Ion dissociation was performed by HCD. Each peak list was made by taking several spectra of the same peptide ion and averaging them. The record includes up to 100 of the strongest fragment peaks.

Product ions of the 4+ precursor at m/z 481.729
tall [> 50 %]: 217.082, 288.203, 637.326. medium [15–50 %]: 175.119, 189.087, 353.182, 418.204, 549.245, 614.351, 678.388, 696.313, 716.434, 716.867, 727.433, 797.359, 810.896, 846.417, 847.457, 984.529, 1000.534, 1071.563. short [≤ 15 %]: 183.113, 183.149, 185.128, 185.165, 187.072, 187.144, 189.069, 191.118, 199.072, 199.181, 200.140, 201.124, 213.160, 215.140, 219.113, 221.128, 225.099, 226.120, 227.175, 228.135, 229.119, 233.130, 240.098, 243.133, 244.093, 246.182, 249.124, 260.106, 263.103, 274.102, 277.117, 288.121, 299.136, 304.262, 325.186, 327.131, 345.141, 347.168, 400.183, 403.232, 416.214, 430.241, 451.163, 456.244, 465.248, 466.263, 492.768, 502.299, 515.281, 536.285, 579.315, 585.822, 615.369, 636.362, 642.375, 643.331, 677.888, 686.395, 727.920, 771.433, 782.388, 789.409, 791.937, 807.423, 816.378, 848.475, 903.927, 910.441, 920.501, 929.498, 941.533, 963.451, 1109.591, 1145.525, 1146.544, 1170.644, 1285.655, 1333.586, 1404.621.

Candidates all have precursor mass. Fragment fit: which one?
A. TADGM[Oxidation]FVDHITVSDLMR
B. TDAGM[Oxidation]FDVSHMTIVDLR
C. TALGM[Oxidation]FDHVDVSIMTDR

The answer is TDAGM[Oxidation]FDVSHMTIVDLR, option B. Matching b and y ions: 8 for A, 17 for B and 2 for C.

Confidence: 0.99
Marked peaks: y(1) (175.12), y(2) (288.20), y(3) (403.23), y(4) (502.30), y(6) (716.43), y(8) (984.53), y(8)++ (492.77), y(9) (1071.56), y(9)++ (536.29), y(10) (1170.64), y(10)++ (585.82), y(11) (1285.66), y(11)++ (643.33), y(12)++ (716.87), b(2) (217.08), b(3) (288.12), b(4) (345.14), b(2)-H2O (199.07), b(4)-H2O (327.13), a(2) (189.09), DAG internal (244.09)